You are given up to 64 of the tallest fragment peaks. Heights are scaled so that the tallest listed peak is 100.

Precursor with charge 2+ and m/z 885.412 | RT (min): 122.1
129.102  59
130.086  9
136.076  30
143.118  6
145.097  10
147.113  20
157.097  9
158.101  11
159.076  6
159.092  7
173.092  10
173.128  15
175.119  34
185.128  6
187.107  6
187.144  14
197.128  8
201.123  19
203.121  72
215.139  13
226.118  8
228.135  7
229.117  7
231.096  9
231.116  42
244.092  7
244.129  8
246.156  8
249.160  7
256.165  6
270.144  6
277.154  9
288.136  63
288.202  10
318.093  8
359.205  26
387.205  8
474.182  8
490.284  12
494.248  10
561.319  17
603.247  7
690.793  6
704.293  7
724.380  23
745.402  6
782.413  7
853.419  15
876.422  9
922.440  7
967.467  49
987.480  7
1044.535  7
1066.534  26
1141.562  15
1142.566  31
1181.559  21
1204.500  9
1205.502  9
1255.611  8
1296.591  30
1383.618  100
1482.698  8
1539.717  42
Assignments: 175.12 (y1); 288.20 (y2); 490.28 (y4); 561.32 (y5); 724.38 (y6); 853.42 (y7); 967.47 (y8); 1066.53 (y9); 1181.56 (y10); 1296.59 (y11); 1383.62 (y12); 1482.70 (y13); 1539.72 (y14); 231.12 (b2); 288.14 (b3); 387.21 (b4); 704.29 (b7); 203.12 (a2); 129.10 (internal VG-CO); 157.10 (internal VG); 185.13 (internal AL); 187.11 (internal VS); 226.12 (internal GVS-H2O); 244.09 (internal NE); 244.13 (internal GVS); 256.17 (internal VGV); 318.09 (internal SDD); 136.08 (imm(Y))
Possible identities:
1) MVGVSDDVNEYAMALR	0.99
Molecular formula: C74H120N20O26S2
Theoretical neutral mass: 1768.8124 Da
Neutral mass: 1768.809 Da

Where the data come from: Species in the dataset: Homo sapiens and Mus musculus. Enzyme: trypsin. Measurements were performed with Q Exactive as the instrument.